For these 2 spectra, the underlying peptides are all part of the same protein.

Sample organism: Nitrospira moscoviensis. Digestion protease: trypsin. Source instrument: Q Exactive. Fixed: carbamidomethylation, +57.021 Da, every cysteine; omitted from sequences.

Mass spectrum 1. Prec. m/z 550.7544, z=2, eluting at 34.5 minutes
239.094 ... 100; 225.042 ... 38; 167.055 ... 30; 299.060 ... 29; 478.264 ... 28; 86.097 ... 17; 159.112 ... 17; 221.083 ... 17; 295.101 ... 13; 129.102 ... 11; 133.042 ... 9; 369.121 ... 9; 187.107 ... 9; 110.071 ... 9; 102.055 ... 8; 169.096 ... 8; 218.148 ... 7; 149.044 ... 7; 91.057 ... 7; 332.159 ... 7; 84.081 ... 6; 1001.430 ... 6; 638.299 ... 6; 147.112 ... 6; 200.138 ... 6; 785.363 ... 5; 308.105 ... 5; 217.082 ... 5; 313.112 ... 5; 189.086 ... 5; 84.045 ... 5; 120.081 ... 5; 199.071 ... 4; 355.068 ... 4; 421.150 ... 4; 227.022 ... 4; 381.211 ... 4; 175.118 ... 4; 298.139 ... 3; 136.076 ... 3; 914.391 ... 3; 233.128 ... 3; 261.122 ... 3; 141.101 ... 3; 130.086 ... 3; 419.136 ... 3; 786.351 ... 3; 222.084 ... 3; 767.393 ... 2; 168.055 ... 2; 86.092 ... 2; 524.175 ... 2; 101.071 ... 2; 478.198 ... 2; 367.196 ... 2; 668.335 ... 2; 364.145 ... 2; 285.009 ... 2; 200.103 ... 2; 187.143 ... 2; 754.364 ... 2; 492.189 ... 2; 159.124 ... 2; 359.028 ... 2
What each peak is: {"147.112": "y1+", "218.148": "y2+", "381.211": "y3+", "478.264": "y4+", "638.299": "y5+", "785.363": "y6+", "914.391": "y7+", "1001.430": "y8+", "187.107": "b2+", "129.102": "y1-H2O+", "130.086": "y1-NH3+", "200.138": "y2-H2O+", "169.096": "b2-H2O+", "298.139": "b3-H2O+", "159.112": "a2+", "332.159": "internal PYA", "364.145": "internal SEF", "421.150": "internal CPY", "492.189": "internal CPYA", "524.175": "internal SEFC", "84.045": "immonium E-H2O", "84.081": "immonium K-NH3", "102.055": "immonium E", "120.081": "immonium F", "133.042": "immonium C(cam)", "136.076": "immonium Y"}
ID: VSEFCPYAK
Reliability: secure
Close rivals: none

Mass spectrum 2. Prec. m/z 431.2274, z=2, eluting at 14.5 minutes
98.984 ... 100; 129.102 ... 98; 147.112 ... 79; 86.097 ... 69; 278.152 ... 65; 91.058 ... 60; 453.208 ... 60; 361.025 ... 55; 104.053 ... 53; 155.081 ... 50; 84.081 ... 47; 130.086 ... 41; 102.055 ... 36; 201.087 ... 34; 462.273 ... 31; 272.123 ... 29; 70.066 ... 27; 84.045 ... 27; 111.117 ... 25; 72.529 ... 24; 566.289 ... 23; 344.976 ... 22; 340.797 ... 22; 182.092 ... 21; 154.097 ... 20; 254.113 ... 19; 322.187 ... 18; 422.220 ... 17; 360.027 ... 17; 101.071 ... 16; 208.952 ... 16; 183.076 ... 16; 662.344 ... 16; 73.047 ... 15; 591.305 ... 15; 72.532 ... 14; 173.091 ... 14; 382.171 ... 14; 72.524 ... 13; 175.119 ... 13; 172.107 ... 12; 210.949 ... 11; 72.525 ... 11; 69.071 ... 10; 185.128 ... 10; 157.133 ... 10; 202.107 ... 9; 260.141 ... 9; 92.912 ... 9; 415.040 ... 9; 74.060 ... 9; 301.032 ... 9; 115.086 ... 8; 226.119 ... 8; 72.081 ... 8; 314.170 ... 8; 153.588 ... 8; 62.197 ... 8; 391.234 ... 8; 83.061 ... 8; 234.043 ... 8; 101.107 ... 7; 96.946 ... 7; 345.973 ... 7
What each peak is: {"147.112": "y1+", "278.152": "y2+", "391.234": "y3+", "462.273": "y4+", "591.305": "y5+", "662.344": "y6+", "129.102": "y1-H2O+", "130.086": "y1-NH3+", "260.141": "y2-H2O+", "182.092": "b2-H2O+", "183.076": "b2-NH3+", "254.113": "b3-NH3+", "382.171": "b4-H2O+", "453.208": "b5-H2O+", "566.289": "b6-H2O+", "101.071": "a1+", "172.107": "a2+", "422.220": "prec-H2O++", "272.123": "internal AAE", "314.170": "internal EAI", "84.045": "immonium E-H2O", "84.081": "immonium K-NH3", "86.097": "immonium L/I", "101.107": "immonium K", "102.055": "immonium E", "104.053": "immonium M"}
ID: QAAEAIMK
Reliability: secure
Close rivals: none

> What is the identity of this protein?
Acetolactate synthase (ilvI, A0A0K2G8J7).

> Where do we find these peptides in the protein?
QAAEAIMK (195-202), VSEFCPYAK (288-296).

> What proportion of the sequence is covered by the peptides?
Coverage: 17 of 591 residues, 3%.